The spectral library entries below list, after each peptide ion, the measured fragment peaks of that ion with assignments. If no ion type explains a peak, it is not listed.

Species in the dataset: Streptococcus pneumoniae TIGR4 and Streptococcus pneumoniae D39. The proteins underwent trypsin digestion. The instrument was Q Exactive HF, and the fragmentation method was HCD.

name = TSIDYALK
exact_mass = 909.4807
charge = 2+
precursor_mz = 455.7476
74.061:0.740 <a1>
84.081:0.250 <immonium K-NH3>
86.097:1.000 <immonium L/I>
129.102:0.319 <y1-H2O>
130.085:0.227 <y1-NH3>
136.076:0.279 <immonium Y>
147.113:0.452 <y1>
161.092:0.905 <a2>
171.077:0.151 <b2-H2O>
173.129:0.448 <int. SI-CO>
183.113:0.100 <int. SI-H2O>
189.087:0.509 <b2>
201.125:0.094 <int. SI>
235.107:0.158 <int. YA>
251.102:0.125 <int. DY-CO>
260.196:0.446 <y2>
279.095:0.321 <int. DY>
316.149:0.137 <int. SID>
331.234:0.313 <y3>
350.135:0.672 <int. DYA>
392.183:0.221 <int. IDY>
463.219:0.175 <int. IDYA>
494.299:0.325 <y4>
609.327:0.319 <y5>
809.440:0.091 <y7>
//
Confidence in the match: 99%

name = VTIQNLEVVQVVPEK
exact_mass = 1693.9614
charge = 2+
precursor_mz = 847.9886
147.113:0.103 <y1>
173.130:0.090 <a2>
183.113:0.141 <b2-H2O>
199.107:0.108 <int. PE-CO>
201.123:0.177 <b2>
227.103:0.175 <int. PE>
228.136:0.195 <int. NL>
242.150:0.148 <int. IQ>
243.110:0.081 <int. QN>
258.144:0.089 <y2-H2O>
276.154:0.106 <y2>
296.198:0.150 <b3-H2O>
327.203:0.202 <int. VVQ>
343.199:0.071 <int. TIQ>
356.192:0.140 <int. IQN>
373.208:1.000 <y3>
426.273:0.132 <int. VVQV>
472.278:0.239 <y4>
538.290:0.067 <b5-H2O>
539.286:0.103 <b5-NH3>
556.310:0.070 <b5>
571.338:0.073 <y5>
682.379:0.109 <y6-NH3>
699.403:0.098 <y6>
798.453:0.130 <y14++>
897.528:0.121 <y8>
1026.569:0.164 <y9>
1139.667:0.071 <y10>
1253.714:0.089 <y11>
//
Confidence in the match: 99%

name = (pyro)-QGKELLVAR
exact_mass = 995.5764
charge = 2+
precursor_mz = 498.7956
86.097:1.000 <immonium L/I>
158.092:0.048 <y1-NH3>
175.118:0.182 <y1>
297.157:0.050 <b3>
328.197:0.047 <y3-NH3>
345.224:0.342 <y3>
458.302:0.171 <y4>
521.277:0.045 <b5-H2O>
//
Confidence in the match: 98%